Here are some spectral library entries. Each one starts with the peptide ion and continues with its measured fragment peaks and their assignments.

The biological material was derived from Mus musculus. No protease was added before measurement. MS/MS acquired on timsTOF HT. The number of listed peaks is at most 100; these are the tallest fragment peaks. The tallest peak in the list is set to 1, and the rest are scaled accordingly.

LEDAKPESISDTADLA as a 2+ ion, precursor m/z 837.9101
mz = 736.842 rel_int = 1.000 id = b14++; mz = 793.882 rel_int = 0.195 id = b15++ isotope; mz = 643.805 rel_int = 0.195 id = b12++; mz = 793.385 rel_int = 0.151 id = b15++;
mz = 784.387 rel_int = 0.131 id = b15-H2O++; mz = 491.184 rel_int = 0.120; mz = 490.180 rel_int = 0.110; mz = 1185.565 rel_int = 0.101 id = b11+;
mz = 983.502 rel_int = 0.099 id = b9+; mz = 672.829 rel_int = 0.083; mz = 1119.526 rel_int = 0.079; mz = 635.305 rel_int = 0.078 id = b12-NH3++;
mz = 719.832 rel_int = 0.071; mz = 852.017 rel_int = 0.070; mz = 728.339 rel_int = 0.068 id = b14-NH3++; mz = 749.880 rel_int = 0.067;
mz = 916.392 rel_int = 0.066; mz = 618.309 rel_int = 0.064; mz = 429.197 rel_int = 0.063 id = b4+; mz = 680.334 rel_int = 0.060;
mz = 855.952 rel_int = 0.060; mz = 719.853 rel_int = 0.059; mz = 737.374 rel_int = 0.059; mz = 779.893 rel_int = 0.058;
mz = 401.215 rel_int = 0.056; mz = 714.867 rel_int = 0.056; mz = 593.292 rel_int = 0.055 id = b11++; mz = 1118.527 rel_int = 0.055 id = y11+;
mz = 680.823 rel_int = 0.054; mz = 870.420 rel_int = 0.054 id = b8+; mz = 1212.540 rel_int = 0.054; mz = 983.483 rel_int = 0.053;
mz = 594.282 rel_int = 0.052; mz = 729.862 rel_int = 0.051; mz = 1070.534 rel_int = 0.050 id = b10+; mz = 719.861 rel_int = 0.050;
mz = 665.840 rel_int = 0.049; mz = 769.376 rel_int = 0.049; mz = 368.228 rel_int = 0.047; mz = 785.404 rel_int = 0.046;
mz = 608.279 rel_int = 0.045; mz = 692.355 rel_int = 0.045; mz = 726.390 rel_int = 0.045; mz = 670.828 rel_int = 0.045 id = b13-NH3++;
mz = 713.850 rel_int = 0.045; mz = 767.209 rel_int = 0.045; mz = 771.357 rel_int = 0.045; mz = 805.383 rel_int = 0.044 id = y8+;
mz = 243.138 rel_int = 0.044 id = b2+; mz = 701.775 rel_int = 0.044; mz = 711.371 rel_int = 0.044; mz = 713.861 rel_int = 0.044;
mz = 662.314 rel_int = 0.043; mz = 793.403 rel_int = 0.043; mz = 870.409 rel_int = 0.042; mz = 718.832 rel_int = 0.041;
mz = 535.767 rel_int = 0.041 id = b10++; mz = 585.256 rel_int = 0.040; mz = 490.190 rel_int = 0.040; mz = 840.430 rel_int = 0.039;
mz = 1070.548 rel_int = 0.038; mz = 479.231 rel_int = 0.038; mz = 1287.632 rel_int = 0.038; mz = 385.134 rel_int = 0.038;
mz = 496.234 rel_int = 0.038; mz = 670.325 rel_int = 0.038 id = b13-H2O++; mz = 616.281 rel_int = 0.037; mz = 668.547 rel_int = 0.036;
mz = 389.200 rel_int = 0.036 id = y4+; mz = 686.838 rel_int = 0.036; mz = 714.838 rel_int = 0.036; mz = 897.444 rel_int = 0.036;
mz = 679.350 rel_int = 0.035; mz = 749.359 rel_int = 0.035; mz = 358.158 rel_int = 0.035 id = b3+; mz = 427.230 rel_int = 0.035;
mz = 743.866 rel_int = 0.035; mz = 829.392 rel_int = 0.034 id = prec-NH3++; mz = 495.255 rel_int = 0.034; mz = 605.280 rel_int = 0.034 id = y6+;
mz = 672.302 rel_int = 0.034; mz = 674.315 rel_int = 0.034; mz = 1232.569 rel_int = 0.034; mz = 492.261 rel_int = 0.034 id = b9++;
mz = 1049.542 rel_int = 0.033; mz = 630.270 rel_int = 0.033; mz = 983.521 rel_int = 0.033; mz = 601.304 rel_int = 0.033;
mz = 670.840 rel_int = 0.033; mz = 797.201 rel_int = 0.033; mz = 1274.581 rel_int = 0.033; mz = 445.211 rel_int = 0.032;
mz = 473.162 rel_int = 0.032; mz = 578.132 rel_int = 0.032; mz = 1115.479 rel_int = 0.032; mz = 429.203 rel_int = 0.032;
mz = 300.162 rel_int = 0.031; mz = 355.192 rel_int = 0.031; mz = 613.242 rel_int = 0.031; mz = 779.381 rel_int = 0.031
Conf.: secure, 99%

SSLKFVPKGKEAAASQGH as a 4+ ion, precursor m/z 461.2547
mz = 428.191 rel_int = 1.000 id = y4+; mz = 563.321 rel_int = 0.875 id = b5+; mz = 499.227 rel_int = 0.862 id = y5+; mz = 590.811 rel_int = 0.702 id = y12++;
mz = 545.305 rel_int = 0.521 id = b5-H2O+; mz = 682.393 rel_int = 0.488; mz = 662.390 rel_int = 0.406 id = b6+; mz = 611.354 rel_int = 0.293 id = int PKGKEA;
mz = 641.308 rel_int = 0.292 id = y7+; mz = 439.597 rel_int = 0.290; mz = 522.304 rel_int = 0.286; mz = 654.390 rel_int = 0.277;
mz = 213.100 rel_int = 0.273 id = y2+; mz = 542.282 rel_int = 0.271 id = y11++; mz = 593.347 rel_int = 0.269; mz = 956.467 rel_int = 0.261 id = y10+ isotope;
mz = 753.426 rel_int = 0.259; mz = 955.458 rel_int = 0.246 id = y10+; mz = 478.236 rel_int = 0.240 id = y10++; mz = 540.313 rel_int = 0.219 id = int PKGKE;
mz = 570.259 rel_int = 0.208 id = y6+; mz = 637.374 rel_int = 0.195; mz = 656.375 rel_int = 0.190; mz = 341.158 rel_int = 0.177 id = y3+;
mz = 585.664 rel_int = 0.174 id = y17+++; mz = 770.344 rel_int = 0.172 id = y8+; mz = 476.291 rel_int = 0.167 id = int SLKF; mz = 513.275 rel_int = 0.166;
mz = 518.958 rel_int = 0.166 id = y15+++; mz = 324.134 rel_int = 0.163; mz = 571.272 rel_int = 0.156; mz = 557.347 rel_int = 0.152;
mz = 543.292 rel_int = 0.147; mz = 581.805 rel_int = 0.145 id = y12-H2O++; mz = 634.393 rel_int = 0.142 id = a6+; mz = 411.273 rel_int = 0.138 id = int PKGK;
mz = 410.256 rel_int = 0.137; mz = 416.254 rel_int = 0.134 id = b4+; mz = 528.812 rel_int = 0.133; mz = 403.238 rel_int = 0.132;
mz = 463.279 rel_int = 0.132; mz = 713.881 rel_int = 0.131 id = y14++; mz = 375.141 rel_int = 0.130; mz = 575.348 rel_int = 0.129;
mz = 648.869 rel_int = 0.125; mz = 429.247 rel_int = 0.122; mz = 570.272 rel_int = 0.116; mz = 515.317 rel_int = 0.111;
mz = 639.383 rel_int = 0.110; mz = 546.320 rel_int = 0.107; mz = 514.819 rel_int = 0.107; mz = 394.880 rel_int = 0.106;
mz = 592.846 rel_int = 0.102 id = b11-NH3++; mz = 725.436 rel_int = 0.101; mz = 568.307 rel_int = 0.099; mz = 572.802 rel_int = 0.099;
mz = 324.127 rel_int = 0.097 id = y3-NH3+; mz = 575.362 rel_int = 0.095; mz = 601.354 rel_int = 0.094 id = b11++; mz = 672.886 rel_int = 0.094;
mz = 583.359 rel_int = 0.093; mz = 567.811 rel_int = 0.092; mz = 416.244 rel_int = 0.091; mz = 366.228 rel_int = 0.089;
mz = 433.261 rel_int = 0.087; mz = 644.381 rel_int = 0.085 id = b6-H2O+; mz = 783.476 rel_int = 0.085; mz = 533.763 rel_int = 0.085 id = y11-NH3++;
mz = 270.147 rel_int = 0.084 id = b3-H2O+; mz = 752.333 rel_int = 0.084 id = y8-H2O+; mz = 585.337 rel_int = 0.081; mz = 512.310 rel_int = 0.081;
mz = 636.865 rel_int = 0.080 id = b12++; mz = 533.276 rel_int = 0.079 id = y11-H2O++; mz = 477.281 rel_int = 0.078; mz = 928.524 rel_int = 0.077;
mz = 482.276 rel_int = 0.077; mz = 499.244 rel_int = 0.075; mz = 857.490 rel_int = 0.075; mz = 358.206 rel_int = 0.074;
mz = 839.481 rel_int = 0.074; mz = 394.210 rel_int = 0.074; mz = 481.301 rel_int = 0.074; mz = 655.404 rel_int = 0.072;
mz = 510.273 rel_int = 0.072; mz = 327.707 rel_int = 0.071; mz = 486.305 rel_int = 0.071; mz = 620.373 rel_int = 0.071;
mz = 424.916 rel_int = 0.070 id = b12+++; mz = 536.836 rel_int = 0.070 id = b10++; mz = 415.591 rel_int = 0.070; mz = 523.287 rel_int = 0.068;
mz = 641.350 rel_int = 0.068; mz = 601.372 rel_int = 0.068; mz = 394.204 rel_int = 0.068 id = y12+++; mz = 444.267 rel_int = 0.067 id = b8++;
mz = 547.364 rel_int = 0.067; mz = 636.884 rel_int = 0.067; mz = 481.220 rel_int = 0.067 id = y5-H2O+; mz = 683.386 rel_int = 0.066
Conf.: secure, 99%

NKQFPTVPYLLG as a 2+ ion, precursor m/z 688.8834
mz = 815.443 rel_int = 1.000 id = b7+; mz = 562.324 rel_int = 0.837 id = y5+; mz = 374.210 rel_int = 0.582 id = int PYL; mz = 1075.560 rel_int = 0.421 id = b9+;
mz = 518.274 rel_int = 0.406 id = b4+; mz = 1188.647 rel_int = 0.338 id = b10+; mz = 859.495 rel_int = 0.298 id = y8+; mz = 456.751 rel_int = 0.251 id = b8++;
mz = 594.826 rel_int = 0.244 id = b10++; mz = 798.429 rel_int = 0.241; mz = 487.292 rel_int = 0.221 id = int PYLL; mz = 716.374 rel_int = 0.153 id = b6+;
mz = 501.243 rel_int = 0.152 id = b4-NH3+; mz = 797.426 rel_int = 0.147 id = b7-H2O+; mz = 580.834 rel_int = 0.146; mz = 538.282 rel_int = 0.141 id = b9++;
mz = 261.126 rel_int = 0.132 id = int PY; mz = 408.226 rel_int = 0.122 id = b7++; mz = 585.821 rel_int = 0.122 id = b10-H2O++; mz = 637.370 rel_int = 0.118;
mz = 581.327 rel_int = 0.116; mz = 671.378 rel_int = 0.113 id = int PTVPYL; mz = 883.510 rel_int = 0.108; mz = 302.208 rel_int = 0.094 id = y3+;
mz = 615.329 rel_int = 0.088 id = b5+; mz = 785.464 rel_int = 0.087; mz = 651.872 rel_int = 0.087 id = b11++ isotope; mz = 524.288 rel_int = 0.086;
mz = 797.441 rel_int = 0.084; mz = 668.371 rel_int = 0.084; mz = 784.464 rel_int = 0.082; mz = 701.403 rel_int = 0.079;
mz = 432.229 rel_int = 0.074; mz = 651.373 rel_int = 0.074 id = b11++; mz = 787.444 rel_int = 0.074 id = a7+; mz = 490.282 rel_int = 0.073 id = a4+;
mz = 233.131 rel_int = 0.071 id = int PY-CO; mz = 459.300 rel_int = 0.071; mz = 558.296 rel_int = 0.068 id = int PTVPY; mz = 573.301 rel_int = 0.068;
mz = 371.205 rel_int = 0.066 id = b3+; mz = 1076.535 rel_int = 0.066; mz = 766.447 rel_int = 0.063; mz = 698.361 rel_int = 0.061 id = b6-H2O+;
mz = 771.410 rel_int = 0.055; mz = 555.291 rel_int = 0.050; mz = 778.389 rel_int = 0.050; mz = 711.384 rel_int = 0.050;
mz = 815.464 rel_int = 0.049; mz = 892.471 rel_int = 0.049; mz = 500.267 rel_int = 0.048 id = b4-H2O+; mz = 729.392 rel_int = 0.047;
mz = 730.393 rel_int = 0.047; mz = 933.485 rel_int = 0.047; mz = 586.812 rel_int = 0.046; mz = 545.292 rel_int = 0.045;
mz = 787.458 rel_int = 0.045; mz = 816.413 rel_int = 0.044; mz = 562.339 rel_int = 0.044; mz = 520.270 rel_int = 0.043;
mz = 521.792 rel_int = 0.043; mz = 403.198 rel_int = 0.040; mz = 627.348 rel_int = 0.040; mz = 448.241 rel_int = 0.040 id = b8-NH3++;
mz = 668.654 rel_int = 0.039; mz = 643.359 rel_int = 0.038; mz = 799.416 rel_int = 0.038; mz = 572.323 rel_int = 0.037;
mz = 447.739 rel_int = 0.036; mz = 844.276 rel_int = 0.036; mz = 342.214 rel_int = 0.036; mz = 826.164 rel_int = 0.036;
mz = 701.425 rel_int = 0.035; mz = 600.312 rel_int = 0.035; mz = 628.856 rel_int = 0.035; mz = 465.277 rel_int = 0.035 id = y4+;
mz = 675.263 rel_int = 0.034; mz = 635.362 rel_int = 0.033; mz = 522.313 rel_int = 0.033; mz = 602.329 rel_int = 0.033;
mz = 637.356 rel_int = 0.033; mz = 913.470 rel_int = 0.032; mz = 889.461 rel_int = 0.032; mz = 1058.536 rel_int = 0.032 id = b9-NH3+;
mz = 556.320 rel_int = 0.032; mz = 670.884 rel_int = 0.032; mz = 735.503 rel_int = 0.031; mz = 675.135 rel_int = 0.031;
mz = 713.392 rel_int = 0.031; mz = 518.297 rel_int = 0.030; mz = 356.162 rel_int = 0.030; mz = 662.393 rel_int = 0.030;
mz = 354.195 rel_int = 0.030; mz = 540.278 rel_int = 0.030; mz = 531.665 rel_int = 0.029; mz = 737.746 rel_int = 0.029;
mz = 763.443 rel_int = 0.029; mz = 935.495 rel_int = 0.029; mz = 833.417 rel_int = 0.029; mz = 397.194 rel_int = 0.028
Conf.: secure, 99%

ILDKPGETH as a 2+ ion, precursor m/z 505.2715
mz = 540.245 rel_int = 1.000 id = y5+; mz = 783.366 rel_int = 0.681 id = y7+; mz = 668.340 rel_int = 0.454 id = y6+; mz = 784.353 rel_int = 0.197;
mz = 448.732 rel_int = 0.171; mz = 896.444 rel_int = 0.120 id = y8+; mz = 443.196 rel_int = 0.115; mz = 765.361 rel_int = 0.109;
mz = 896.464 rel_int = 0.107; mz = 640.328 rel_int = 0.105; mz = 765.348 rel_int = 0.100 id = y7-H2O+; mz = 540.229 rel_int = 0.095;
mz = 239.117 rel_int = 0.090 id = y2-H2O+; mz = 386.170 rel_int = 0.085 id = y3+; mz = 455.273 rel_int = 0.080; mz = 741.376 rel_int = 0.075;
mz = 367.177 rel_int = 0.068; mz = 368.164 rel_int = 0.068 id = y3-H2O+; mz = 392.183 rel_int = 0.068 id = y7++; mz = 753.091 rel_int = 0.065;
mz = 471.264 rel_int = 0.064; mz = 342.203 rel_int = 0.063 id = b3+; mz = 443.187 rel_int = 0.063 id = y4+; mz = 385.178 rel_int = 0.061;
mz = 494.226 rel_int = 0.056; mz = 448.725 rel_int = 0.055 id = y8++; mz = 820.478 rel_int = 0.055; mz = 265.070 rel_int = 0.054;
mz = 584.288 rel_int = 0.053; mz = 759.389 rel_int = 0.051; mz = 654.391 rel_int = 0.050; mz = 898.457 rel_int = 0.050;
mz = 403.194 rel_int = 0.049; mz = 385.172 rel_int = 0.048 id = int PGET; mz = 658.341 rel_int = 0.048; mz = 723.373 rel_int = 0.048;
mz = 754.417 rel_int = 0.048; mz = 811.472 rel_int = 0.047; mz = 496.755 rel_int = 0.046 id = prec-NH3++; mz = 321.190 rel_int = 0.046;
mz = 482.774 rel_int = 0.046; mz = 896.426 rel_int = 0.046; mz = 709.403 rel_int = 0.045; mz = 766.327 rel_int = 0.045 id = y7-NH3+;
mz = 860.521 rel_int = 0.045; mz = 244.130 rel_int = 0.044 id = int DK; mz = 854.470 rel_int = 0.043 id = b8+; mz = 316.110 rel_int = 0.042;
mz = 531.286 rel_int = 0.042; mz = 696.319 rel_int = 0.042; mz = 227.180 rel_int = 0.041 id = b2+; mz = 522.237 rel_int = 0.041 id = y5-H2O+;
mz = 334.678 rel_int = 0.039 id = y6++; mz = 454.186 rel_int = 0.039; mz = 428.207 rel_int = 0.037; mz = 513.273 rel_int = 0.037;
mz = 540.213 rel_int = 0.037; mz = 625.288 rel_int = 0.037; mz = 824.555 rel_int = 0.037; mz = 469.235 rel_int = 0.037;
mz = 497.223 rel_int = 0.036; mz = 729.407 rel_int = 0.036; mz = 367.152 rel_int = 0.035; mz = 526.319 rel_int = 0.034;
mz = 610.365 rel_int = 0.034; mz = 878.429 rel_int = 0.034 id = y8-H2O+; mz = 851.450 rel_int = 0.033; mz = 860.423 rel_int = 0.033;
mz = 439.544 rel_int = 0.033; mz = 535.325 rel_int = 0.033; mz = 541.260 rel_int = 0.033; mz = 684.427 rel_int = 0.033;
mz = 785.390 rel_int = 0.033; mz = 714.446 rel_int = 0.033; mz = 511.290 rel_int = 0.032; mz = 853.416 rel_int = 0.032;
mz = 429.121 rel_int = 0.032; mz = 340.163 rel_int = 0.031; mz = 257.124 rel_int = 0.031 id = y2+; mz = 605.265 rel_int = 0.030;
mz = 628.294 rel_int = 0.029; mz = 769.387 rel_int = 0.029; mz = 209.089 rel_int = 0.029; mz = 741.392 rel_int = 0.028;
mz = 367.196 rel_int = 0.027; mz = 900.412 rel_int = 0.027; mz = 641.342 rel_int = 0.026; mz = 836.465 rel_int = 0.026 id = b8-H2O+;
mz = 495.258 rel_int = 0.026; mz = 336.554 rel_int = 0.025; mz = 444.315 rel_int = 0.025; mz = 628.304 rel_int = 0.025;
mz = 710.428 rel_int = 0.025; mz = 724.335 rel_int = 0.025; mz = 411.822 rel_int = 0.024; mz = 633.308 rel_int = 0.024;
mz = 357.210 rel_int = 0.024; mz = 650.342 rel_int = 0.023; mz = 208.998 rel_int = 0.022; mz = 496.239 rel_int = 0.022
Conf.: secure, 99%

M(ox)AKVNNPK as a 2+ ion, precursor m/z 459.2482
mz = 571.324 rel_int = 1.000 id = y5+; mz = 699.421 rel_int = 0.536 id = y6+; mz = 572.320 rel_int = 0.375; mz = 418.733 rel_int = 0.360;
mz = 341.698 rel_int = 0.320 id = y6-NH3++; mz = 427.247 rel_int = 0.303 id = prec-CH4SO++; mz = 770.453 rel_int = 0.277 id = y7+; mz = 560.286 rel_int = 0.266 id = b5+;
mz = 472.252 rel_int = 0.239 id = y4+; mz = 593.308 rel_int = 0.212; mz = 455.221 rel_int = 0.209 id = y4-NH3+; mz = 394.210 rel_int = 0.206;
mz = 674.333 rel_int = 0.200 id = b6+; mz = 780.438 rel_int = 0.196; mz = 473.262 rel_int = 0.188; mz = 554.298 rel_int = 0.168 id = y5-NH3+;
mz = 350.214 rel_int = 0.145 id = y6++; mz = 358.205 rel_int = 0.142 id = y3+; mz = 382.246 rel_int = 0.134 id = b4-CH4SO+; mz = 404.728 rel_int = 0.134;
mz = 781.430 rel_int = 0.129; mz = 347.173 rel_int = 0.126 id = b3+; mz = 439.232 rel_int = 0.119; mz = 682.383 rel_int = 0.118 id = y6-NH3+;
mz = 472.201 rel_int = 0.111; mz = 390.726 rel_int = 0.107; mz = 418.243 rel_int = 0.106; mz = 457.257 rel_int = 0.102;
mz = 408.188 rel_int = 0.094; mz = 392.228 rel_int = 0.092; mz = 418.727 rel_int = 0.091; mz = 675.306 rel_int = 0.091;
mz = 413.738 rel_int = 0.090; mz = 283.175 rel_int = 0.088 id = b3-CH4SO+; mz = 340.689 rel_int = 0.087; mz = 396.207 rel_int = 0.084;
mz = 457.236 rel_int = 0.084; mz = 192.050 rel_int = 0.084; mz = 699.397 rel_int = 0.082; mz = 514.317 rel_int = 0.081;
mz = 446.242 rel_int = 0.080 id = b4+; mz = 681.415 rel_int = 0.080; mz = 772.462 rel_int = 0.080; mz = 396.233 rel_int = 0.078;
mz = 496.286 rel_int = 0.078 id = b5-CH4SO+; mz = 347.695 rel_int = 0.077; mz = 401.719 rel_int = 0.075; mz = 520.256 rel_int = 0.075;
mz = 448.226 rel_int = 0.074; mz = 451.727 rel_int = 0.074; mz = 620.350 rel_int = 0.072; mz = 379.205 rel_int = 0.071;
mz = 596.276 rel_int = 0.071; mz = 312.164 rel_int = 0.070; mz = 414.254 rel_int = 0.069; mz = 438.198 rel_int = 0.068;
mz = 753.435 rel_int = 0.068 id = y7-NH3+; mz = 309.191 rel_int = 0.067; mz = 409.219 rel_int = 0.067; mz = 288.645 rel_int = 0.066;
mz = 329.158 rel_int = 0.066 id = b3-H2O+; mz = 536.290 rel_int = 0.066; mz = 537.277 rel_int = 0.066; mz = 319.983 rel_int = 0.064;
mz = 804.416 rel_int = 0.064; mz = 456.256 rel_int = 0.063 id = int KVNN; mz = 674.323 rel_int = 0.061; mz = 522.246 rel_int = 0.060;
mz = 538.269 rel_int = 0.060; mz = 384.109 rel_int = 0.058; mz = 772.376 rel_int = 0.058; mz = 399.168 rel_int = 0.058;
mz = 571.354 rel_int = 0.057; mz = 413.239 rel_int = 0.057; mz = 628.361 rel_int = 0.057; mz = 419.251 rel_int = 0.056;
mz = 577.260 rel_int = 0.056; mz = 255.155 rel_int = 0.055; mz = 484.220 rel_int = 0.055; mz = 682.398 rel_int = 0.055;
mz = 364.239 rel_int = 0.054; mz = 382.148 rel_int = 0.054; mz = 410.231 rel_int = 0.054; mz = 244.167 rel_int = 0.053 id = y2+;
mz = 331.690 rel_int = 0.053; mz = 492.254 rel_int = 0.053; mz = 299.210 rel_int = 0.053 id = int AKV; mz = 450.734 rel_int = 0.053 id = prec-NH3++;
mz = 526.287 rel_int = 0.051; mz = 803.404 rel_int = 0.051; mz = 736.386 rel_int = 0.050; mz = 386.237 rel_int = 0.049;
mz = 548.299 rel_int = 0.049; mz = 446.250 rel_int = 0.048; mz = 495.299 rel_int = 0.048; mz = 472.264 rel_int = 0.047;
mz = 358.214 rel_int = 0.046; mz = 432.231 rel_int = 0.046; mz = 406.211 rel_int = 0.046; mz = 781.455 rel_int = 0.045
Conf.: secure, 99%